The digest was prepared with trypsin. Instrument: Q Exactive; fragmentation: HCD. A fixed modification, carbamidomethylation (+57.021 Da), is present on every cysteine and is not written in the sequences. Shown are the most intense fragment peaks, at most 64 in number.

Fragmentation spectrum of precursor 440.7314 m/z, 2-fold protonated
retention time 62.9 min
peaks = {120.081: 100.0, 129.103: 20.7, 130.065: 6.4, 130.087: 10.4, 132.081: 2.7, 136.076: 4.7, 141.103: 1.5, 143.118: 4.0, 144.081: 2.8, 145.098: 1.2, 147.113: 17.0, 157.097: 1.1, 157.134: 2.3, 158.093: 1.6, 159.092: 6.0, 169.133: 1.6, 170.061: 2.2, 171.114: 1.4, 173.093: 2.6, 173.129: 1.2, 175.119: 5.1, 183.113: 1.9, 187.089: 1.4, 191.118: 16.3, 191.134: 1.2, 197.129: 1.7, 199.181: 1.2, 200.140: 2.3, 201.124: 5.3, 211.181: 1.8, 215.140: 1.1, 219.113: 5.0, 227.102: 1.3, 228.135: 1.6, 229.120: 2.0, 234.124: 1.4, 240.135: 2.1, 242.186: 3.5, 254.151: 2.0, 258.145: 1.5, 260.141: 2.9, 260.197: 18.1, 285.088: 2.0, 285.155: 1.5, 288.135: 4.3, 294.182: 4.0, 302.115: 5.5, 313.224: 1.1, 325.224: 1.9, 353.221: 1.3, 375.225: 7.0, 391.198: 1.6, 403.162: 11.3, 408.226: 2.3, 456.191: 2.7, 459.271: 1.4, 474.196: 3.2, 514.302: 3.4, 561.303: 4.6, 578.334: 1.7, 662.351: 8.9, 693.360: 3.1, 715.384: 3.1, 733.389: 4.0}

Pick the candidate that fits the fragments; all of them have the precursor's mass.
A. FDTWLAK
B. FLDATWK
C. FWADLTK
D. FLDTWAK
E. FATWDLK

It's E: FATWDLK. Count the b and y ions that match: 2 for A, 2 for B, 2 for C, 2 for D and 7 for E.

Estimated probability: 99%
Fragment ions:
* 120.08 = immonium F
* 129.10 = y1-H2O
* 260.20 = y2
* 147.11 = y1
* 191.12 = a2
* 403.16 = internal TWD
* 130.09 = y1-NH3
* 662.35 = y5
* 375.23 = y3
* 159.09 = immonium W
* 302.12 = internal WD
* 201.12 = internal DL-CO
* 219.11 = b2
* 561.30 = y4
* 288.14 = internal TW
* 733.39 = y6
* 242.19 = y2-H2O
* 474.20 = internal ATWD
* 715.38 = y6-H2O
* 260.14 = internal TW-CO
* 173.09 = internal AT
* 229.12 = internal DL
* 145.10 = internal AT-CO